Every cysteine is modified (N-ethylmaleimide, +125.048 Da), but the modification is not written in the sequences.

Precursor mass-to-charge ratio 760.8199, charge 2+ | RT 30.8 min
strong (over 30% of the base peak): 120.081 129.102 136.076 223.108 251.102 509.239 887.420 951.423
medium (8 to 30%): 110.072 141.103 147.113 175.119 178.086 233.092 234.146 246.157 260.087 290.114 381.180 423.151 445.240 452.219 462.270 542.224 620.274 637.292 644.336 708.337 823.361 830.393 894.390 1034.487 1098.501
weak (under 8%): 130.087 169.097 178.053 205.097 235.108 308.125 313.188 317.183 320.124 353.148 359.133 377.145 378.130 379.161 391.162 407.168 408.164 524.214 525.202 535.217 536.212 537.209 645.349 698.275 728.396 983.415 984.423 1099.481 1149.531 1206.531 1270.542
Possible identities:
#1 YSGDFGADAQGAM(ox)SK, 99%
Modified residues: oxidation on M13 | Theoretical neutral mass: 1519.6249 Da | Mass error: +0.2 ppm | Bond coverage: 13 of 14 | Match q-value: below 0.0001 | From protein: Myoglobin (Mb, Q9QZ76) | Location: 120-134 | Species: Rattus norvegicus | Neutral mass: 1519.625 Da
Fragment assignments:
147.113,y1
234.146,y2
381.180,y3
452.219,y4
509.239,y5
637.292,y6
708.337,y7
823.361,y8
894.390,y9
951.423,y10
1098.501,y11
1270.542,y13
251.102,b2
308.125,b3
423.151,b4
698.275,b7
129.102,y1-H2O
130.087,y1-NH3
317.183,y3-CH4SO
445.240,y5-CH4SO
620.274,y6-NH3
644.336,y7-CH4SO
887.420,y10-CH4SO
1034.487,y11-CH4SO
233.092,b2-H2O
290.114,b3-H2O
223.108,a2
205.097,internal-FG
260.087,internal-SGD
320.124,internal-GDF
377.145,internal-GDFG
391.162,internal-DFGA
120.081,imm F
136.076,imm Y

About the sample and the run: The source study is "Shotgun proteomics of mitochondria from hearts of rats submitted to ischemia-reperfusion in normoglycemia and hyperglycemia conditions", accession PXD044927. The material is from Rattus norvegicus. Study of how hyperglycemia affects heart sensitivity to ischemia-reperfusion. Isolated rat hearts were perfused ex vivo with normoglycemic or hyperglycemic Krebs-Henseleit buffer and submitted to ischemia-reperfusion, and cardiac mitochondria were analysed by label-free shotgun proteomics. Sample details: material: cardiac mitochondria; treatment: ex vivo ischemia-reperfusion; medium: hyperglycemic Krebs-Henseleit buffer. Proteolytic enzyme: trypsin. The instrument used was Q Exactive HF.